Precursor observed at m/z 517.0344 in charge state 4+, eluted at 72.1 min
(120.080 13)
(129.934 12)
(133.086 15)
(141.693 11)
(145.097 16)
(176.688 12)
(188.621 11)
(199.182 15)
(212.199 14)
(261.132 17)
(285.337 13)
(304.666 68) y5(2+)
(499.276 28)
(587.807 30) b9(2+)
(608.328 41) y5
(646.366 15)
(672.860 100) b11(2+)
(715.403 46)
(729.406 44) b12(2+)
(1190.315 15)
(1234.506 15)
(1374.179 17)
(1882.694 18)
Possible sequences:
- [Acetyl]-MDRVTRYPILGIPQAHR (toss-up, 60%)
Measured neutral mass: 2064.108 Da

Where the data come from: Biological source: Homo sapiens. The study asks which proteins bind the long noncoding RNA LINC01186 (SALIS), which promotes hepatocellular carcinoma. In vitro-transcribed full-length LINC01186 RNA and a control EGFP RNA were used to pull down proteins from HepG2 cell lysate, and the bound proteins were identified by LC-MS/MS. Sample details: strain: HepG2; material: cell lysate; extract: RNA pulldown, in-gel tryptic digest. Protein cleavage by trypsin. The measurements used Orbitrap Fusion as the mass spectrometer and HCD for fragmentation.